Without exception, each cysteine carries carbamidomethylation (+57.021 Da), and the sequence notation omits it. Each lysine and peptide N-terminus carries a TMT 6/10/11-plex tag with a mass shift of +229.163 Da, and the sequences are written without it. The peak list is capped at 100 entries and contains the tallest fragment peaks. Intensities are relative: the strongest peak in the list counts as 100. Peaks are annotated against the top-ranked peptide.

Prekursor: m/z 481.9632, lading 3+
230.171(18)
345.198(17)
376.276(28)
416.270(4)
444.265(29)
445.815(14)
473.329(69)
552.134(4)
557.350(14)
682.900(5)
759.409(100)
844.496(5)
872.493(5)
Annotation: intact tag = 230.171, b1 = 345.198, y1 = 376.276, a2 = 416.270, b2 = 444.265, y2 = 473.329, b3 = 557.350, b5 = 759.409, a6 = 844.496, b6 = 872.493
Proposed peptide: DVLSDLVPK [near certain]
Modified residues: only the fixed ones
Molecular formula: C60[13C]8H116N12[15N]2O19
Monoisotopic mass: 1442.8750 Da
Mass error: -5.0 ppm
Intensity explained: 92%
Backbone bonds with an ion: 7 of 8
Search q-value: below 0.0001
Organism: Danio rerio
Observed mass: 1442.868 Da
Residues whose order the peaks leave open: S4-D5

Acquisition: The sample was sourced from Danio rerio. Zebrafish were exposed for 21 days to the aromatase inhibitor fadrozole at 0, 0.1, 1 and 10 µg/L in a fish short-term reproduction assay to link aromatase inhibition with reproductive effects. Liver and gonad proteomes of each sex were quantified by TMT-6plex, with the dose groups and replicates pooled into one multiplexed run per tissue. Sample details: material: testis; time: 21 days exposure. Proteins were cut into peptides with trypsin. Acquisition instrument: Q Exactive.